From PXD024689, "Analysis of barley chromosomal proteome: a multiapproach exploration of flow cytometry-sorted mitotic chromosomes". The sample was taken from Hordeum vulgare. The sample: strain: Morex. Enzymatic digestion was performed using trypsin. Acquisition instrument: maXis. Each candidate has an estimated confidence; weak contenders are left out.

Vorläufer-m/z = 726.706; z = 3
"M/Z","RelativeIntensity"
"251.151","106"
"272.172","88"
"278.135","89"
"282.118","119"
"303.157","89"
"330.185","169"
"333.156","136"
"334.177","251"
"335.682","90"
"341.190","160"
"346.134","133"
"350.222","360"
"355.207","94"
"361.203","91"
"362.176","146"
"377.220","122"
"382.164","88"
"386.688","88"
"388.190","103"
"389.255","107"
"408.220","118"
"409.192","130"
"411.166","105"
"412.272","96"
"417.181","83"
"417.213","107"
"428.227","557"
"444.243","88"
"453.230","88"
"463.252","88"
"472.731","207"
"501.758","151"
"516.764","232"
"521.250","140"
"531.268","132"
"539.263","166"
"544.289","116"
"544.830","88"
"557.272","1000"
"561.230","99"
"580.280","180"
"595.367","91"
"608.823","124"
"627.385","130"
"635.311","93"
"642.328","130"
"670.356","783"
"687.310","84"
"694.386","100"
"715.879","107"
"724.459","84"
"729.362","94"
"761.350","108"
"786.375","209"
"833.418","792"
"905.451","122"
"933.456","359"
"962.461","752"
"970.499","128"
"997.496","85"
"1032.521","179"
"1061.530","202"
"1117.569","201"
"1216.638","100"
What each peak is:
- 335.682: y6^2+
- 341.190: y3
- 411.166: internal ESGH
- 417.181: internal WET
- 417.213: y7^2+
- 428.227: y4
- 472.731: y8-H2O^2+
- 531.268: y9^2+
- 539.263: y5-H2O
- 557.272: y5
- 608.823: b11^2+
- 642.328: internal PKWET
- 670.356: y6
- 729.362: internal PKWETS
- 833.418: y7
- 962.461: y8
- 970.499: b9
- 997.496: y17^2+
- 1061.530: y9
- 1117.569: b10
- 1216.638: b11
Ranking:
- AIPKWETSGFVEYIESGHK, probability 99%
Cleavages seen: 9 of 18 | Order not fixed by the main ion series: A1-I2, P3-G9, G17-K19